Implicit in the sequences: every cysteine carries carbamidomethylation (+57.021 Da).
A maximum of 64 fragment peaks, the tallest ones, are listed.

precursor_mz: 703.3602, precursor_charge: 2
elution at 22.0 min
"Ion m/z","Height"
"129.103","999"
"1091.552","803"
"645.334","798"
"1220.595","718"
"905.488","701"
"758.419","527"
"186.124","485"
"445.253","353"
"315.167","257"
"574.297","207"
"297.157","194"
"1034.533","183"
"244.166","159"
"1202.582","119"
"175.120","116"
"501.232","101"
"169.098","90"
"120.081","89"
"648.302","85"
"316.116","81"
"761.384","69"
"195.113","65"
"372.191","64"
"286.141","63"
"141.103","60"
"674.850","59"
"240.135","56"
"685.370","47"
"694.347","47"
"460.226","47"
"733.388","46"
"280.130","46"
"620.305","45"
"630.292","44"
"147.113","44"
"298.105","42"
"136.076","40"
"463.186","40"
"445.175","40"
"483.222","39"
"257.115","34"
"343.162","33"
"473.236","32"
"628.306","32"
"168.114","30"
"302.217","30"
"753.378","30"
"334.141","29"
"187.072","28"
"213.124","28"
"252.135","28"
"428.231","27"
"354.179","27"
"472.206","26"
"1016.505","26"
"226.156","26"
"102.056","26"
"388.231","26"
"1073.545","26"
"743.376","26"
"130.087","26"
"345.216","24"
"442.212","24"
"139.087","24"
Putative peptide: GKEGEFIAEGGGVR (confidence 99%)
PTMs: none; Formula: C60H96N18O21; Mass error: +4.3 ppm; Backbone bonds with an ion: 11 of 13; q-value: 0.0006; Precursor neutral mass: 1404.706 Da; Specificity: one end was not made by the enzyme; Residues whose order the peaks leave open: G11-V13
Peak identities:
  175.12 y1 +R
  388.23 y4 +GGV
  445.25 y5 +G
  574.30 y6 +E
  645.33 y7 +A
  758.42 y8 +I
  905.49 y9 +F
  1034.53 y10 +E
  1091.55 y11 +G
  1220.60 y12 +E
  674.85 y13²⁺ +K
  186.12 b2 +GK
  315.17 b3 +E
  372.19 b4 +G
  501.23 b5 +E
  648.30 b6 +F
  761.38 b7 +I
  428.23 y5-NH3
  628.31 y7-NH3
  1073.55 y11-H2O
  1202.58 y12-H2O
  168.11 b2-H2O
  169.10 b2-NH3
  297.16 b3-H2O
  354.18 b4-H2O
  483.22 b5-H2O
  630.29 b6-H2O
  743.38 b7-H2O
  473.24 a5
  620.31 a6
  733.39 a7
  187.07 int(EG)
  298.11 int(EGE-H2O)
  316.12 int(EGE)
  334.14 int(GEF)
  463.19 int(EGEF)
  102.06 imm E
  120.08 imm F

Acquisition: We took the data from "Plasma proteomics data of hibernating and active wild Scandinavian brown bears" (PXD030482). The sample analysed here came from Ursus arctos arctos. Sample details: material: blood plasma (EDTA); extract: 50K MWCO filter permeate. Proteolytic enzyme: trypsin. MS/MS on Q Exactive HF, fragmentation by HCD.